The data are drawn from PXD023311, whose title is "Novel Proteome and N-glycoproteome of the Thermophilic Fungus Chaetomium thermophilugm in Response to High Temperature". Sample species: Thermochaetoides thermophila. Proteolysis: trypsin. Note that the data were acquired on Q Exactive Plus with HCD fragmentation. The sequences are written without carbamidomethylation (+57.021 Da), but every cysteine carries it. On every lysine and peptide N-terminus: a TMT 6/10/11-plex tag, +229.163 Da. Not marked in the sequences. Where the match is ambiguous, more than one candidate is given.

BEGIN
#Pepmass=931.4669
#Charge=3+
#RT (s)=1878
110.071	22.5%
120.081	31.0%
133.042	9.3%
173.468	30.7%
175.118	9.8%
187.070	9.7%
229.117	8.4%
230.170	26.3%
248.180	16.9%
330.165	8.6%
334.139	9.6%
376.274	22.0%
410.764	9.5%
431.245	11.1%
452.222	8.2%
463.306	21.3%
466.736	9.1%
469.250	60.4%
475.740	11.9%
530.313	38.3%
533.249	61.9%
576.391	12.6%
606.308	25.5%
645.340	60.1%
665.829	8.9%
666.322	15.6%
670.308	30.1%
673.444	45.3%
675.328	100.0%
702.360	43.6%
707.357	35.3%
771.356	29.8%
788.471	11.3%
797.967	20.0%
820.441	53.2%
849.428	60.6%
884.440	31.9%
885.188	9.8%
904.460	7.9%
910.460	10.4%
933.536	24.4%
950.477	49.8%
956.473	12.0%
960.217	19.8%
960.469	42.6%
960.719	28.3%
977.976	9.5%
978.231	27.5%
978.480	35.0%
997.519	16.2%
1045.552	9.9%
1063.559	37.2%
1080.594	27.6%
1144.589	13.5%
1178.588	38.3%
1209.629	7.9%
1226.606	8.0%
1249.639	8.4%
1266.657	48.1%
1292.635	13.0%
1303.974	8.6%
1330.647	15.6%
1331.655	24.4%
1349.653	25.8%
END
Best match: GGSVN[+0.9840]GFTLDNGLGEFILTHPNM[+15.9949]R, probability 99%
Mods: deamidation on N5 and oxidation on M23; Chemical formula: C119[13C]4H191N32[15N]O39S; Calculated monoisotopic mass: 2791.3802 Da; Error: -0.5 ppm; Backbone bonds with an ion: 18 of 23; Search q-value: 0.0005; Taxon: Chaetomium thermophilum; Neutral mass: 2791.379 Da
Ions assigned: 110.071 immonium H | 120.081 immonium F | 175.118 y1 | 187.070 internal-GE | 229.117 internal-LD | 230.170 whole tag | 330.165 internal-TLD | 334.139 internal-GEF | 431.245 b3 | 469.250 y4-CH4SO | 530.313 b4 | 533.249 y4 | 606.308 y5-CH4SO | 645.340 b5 | 665.829 y11²⁺ | 670.308 y5 | 702.360 b6 | 707.357 y6-CH4SO | 771.356 y6 | 820.441 y7-CH4SO | 849.428 b7 | 884.440 y7 | 950.477 b8 | 997.519 y8 | 1045.552 b9-H2O | 1063.559 b9 | 1080.594 y9-CH4SO | 1144.589 y9 | 1178.588 b10 | 1209.629 y10-CH4SO | 1266.657 y11-CH4SO | 1292.635 b11 | 1330.647 y11 | 1331.655 y11 13C | 1349.653 b12